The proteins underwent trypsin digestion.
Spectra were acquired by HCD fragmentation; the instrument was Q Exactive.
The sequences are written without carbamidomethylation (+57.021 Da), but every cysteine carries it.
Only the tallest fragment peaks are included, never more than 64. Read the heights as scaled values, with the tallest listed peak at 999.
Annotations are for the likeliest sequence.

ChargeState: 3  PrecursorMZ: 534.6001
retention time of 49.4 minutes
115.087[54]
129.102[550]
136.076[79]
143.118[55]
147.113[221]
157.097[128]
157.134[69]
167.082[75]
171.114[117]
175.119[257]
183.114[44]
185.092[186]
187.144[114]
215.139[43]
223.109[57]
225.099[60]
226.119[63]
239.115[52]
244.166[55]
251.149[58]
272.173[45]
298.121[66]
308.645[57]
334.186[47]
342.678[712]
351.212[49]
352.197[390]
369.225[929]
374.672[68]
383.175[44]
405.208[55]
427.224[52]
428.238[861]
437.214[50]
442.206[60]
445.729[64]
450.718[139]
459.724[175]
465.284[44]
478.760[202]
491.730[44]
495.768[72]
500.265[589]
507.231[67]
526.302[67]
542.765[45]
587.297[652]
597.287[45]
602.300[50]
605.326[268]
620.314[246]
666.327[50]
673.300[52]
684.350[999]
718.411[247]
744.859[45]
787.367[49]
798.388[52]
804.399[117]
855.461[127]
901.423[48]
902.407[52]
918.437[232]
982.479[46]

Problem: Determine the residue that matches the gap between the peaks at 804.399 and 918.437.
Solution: The spacing comes out at 114.038. That corresponds to asparagine (N), residue mass 114.043.

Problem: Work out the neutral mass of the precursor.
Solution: 1600.778 Da, which is the difference m/z − 1.00728 multiplied by 3.

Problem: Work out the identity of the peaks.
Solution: 175.119 = y1, 272.173 = y2, 369.225 = y3, 500.265 = y4, 587.297 = y5, 684.350 = y6, 342.678 = y6(2+), 798.388 = y7, 982.479 = y9, 744.859 = y14(2+), 171.114 = b2, 620.314 = b6, 804.399 = b8, 918.437 = b9, 459.724 = b9(2+), 351.212 = y3-H2O, 352.197 = y3-NH3, 602.300 = b6-H2O, 787.367 = b8-NH3, 901.423 = b9-NH3, 450.718 = b9-H2O(2+), 542.765 = b11-H2O(2+), 143.118 = a2, 157.097 = int. SP-CO, 167.082 = int. SP-H2O, 185.092 = int. SP, 225.099 = int. HS, 226.119 = int. PQ

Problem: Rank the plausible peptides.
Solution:
1. LGPQHSPSNPSMPPR, probability 99%